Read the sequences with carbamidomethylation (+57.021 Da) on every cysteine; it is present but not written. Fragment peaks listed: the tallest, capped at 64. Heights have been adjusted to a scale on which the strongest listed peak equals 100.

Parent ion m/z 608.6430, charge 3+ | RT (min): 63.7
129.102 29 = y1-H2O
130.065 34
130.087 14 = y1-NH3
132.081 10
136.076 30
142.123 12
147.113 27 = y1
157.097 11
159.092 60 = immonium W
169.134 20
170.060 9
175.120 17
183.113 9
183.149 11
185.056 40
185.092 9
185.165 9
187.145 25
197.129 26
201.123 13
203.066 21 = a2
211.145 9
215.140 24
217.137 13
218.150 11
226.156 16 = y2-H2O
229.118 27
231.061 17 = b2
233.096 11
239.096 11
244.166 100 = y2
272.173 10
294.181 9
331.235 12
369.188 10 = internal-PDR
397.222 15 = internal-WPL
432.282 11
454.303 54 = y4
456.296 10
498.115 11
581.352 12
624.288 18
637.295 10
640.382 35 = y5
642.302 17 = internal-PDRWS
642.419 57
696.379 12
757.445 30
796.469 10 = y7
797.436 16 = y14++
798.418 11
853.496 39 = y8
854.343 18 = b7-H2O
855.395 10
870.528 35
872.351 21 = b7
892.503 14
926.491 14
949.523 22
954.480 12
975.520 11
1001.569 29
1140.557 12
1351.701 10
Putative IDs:
1) DDPDRWSVGGVWPLPK, 99%
Modified residues: none | Calculated monoisotopic mass: 1822.9002 Da | Matched intensity: 40% | Bond coverage: 8 of 15
Likely also present: LTMLDPLTLAK, 2+, precursor 608.36. Ions: 215.140 = b2 | 218.150 = y2 | 331.235 = y3 | 432.282 = y4 | 642.419 = y6 | 757.445 = y7 | 870.528 = y8 | 1001.569 = y9

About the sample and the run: The protease here was trypsin. Tandem mass spectra were obtained by HCD.